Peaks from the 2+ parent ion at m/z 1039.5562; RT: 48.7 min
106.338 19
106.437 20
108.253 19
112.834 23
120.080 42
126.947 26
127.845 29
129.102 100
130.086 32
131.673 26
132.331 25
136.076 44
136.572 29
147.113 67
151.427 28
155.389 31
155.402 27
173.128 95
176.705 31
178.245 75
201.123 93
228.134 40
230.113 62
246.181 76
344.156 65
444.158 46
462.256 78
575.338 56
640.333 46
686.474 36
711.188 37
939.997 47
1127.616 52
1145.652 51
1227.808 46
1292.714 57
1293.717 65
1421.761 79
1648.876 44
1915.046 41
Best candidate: TVTQNLEFDVKDIITDVK - 99%
PTMs: none
Formula: C92H152N22O32
Calculated mass: 2077.0943 Da
Precursor mass error: +1.7 ppm
Explained intensity: 60%
Precursor neutral mass: 2077.098 Da
Order taken from the database: T1-V2, T3-Q4, N5-L6, D9-I13, T15-D16
Interpreted peaks:
m/z 129.102: y1-H2O
m/z 173.128: a2
m/z 201.123: b2
m/z 1421.761: y12
m/z 462.256: y4
m/z 246.181: y2
m/z 147.113: y1
m/z 1293.717: y11 M+1
m/z 344.156: int. TQN
m/z 230.113: int. TQ
m/z 1292.714: y11
m/z 575.338: y5
m/z 1145.652: y10
m/z 640.333: b6-NH3
m/z 1648.876: y14
m/z 120.080: F immonium
m/z 228.134: int. NL
m/z 130.086: y1-NH3

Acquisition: The sample originates from Prevotella intermedia ATCC 25611 = DSM 20706. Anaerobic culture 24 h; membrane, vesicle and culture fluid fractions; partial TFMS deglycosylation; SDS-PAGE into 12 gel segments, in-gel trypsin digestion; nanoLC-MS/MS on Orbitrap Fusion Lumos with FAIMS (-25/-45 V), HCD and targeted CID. Sample details: strain: ATCC 25611; medium: brain-heart infusion and tryptic soy broth with hemin, vitamin K and cysteine; time: 24 h growth. Proteolysis was carried out with trypsin. Measurements were performed with Orbitrap Fusion Lumos as the instrument.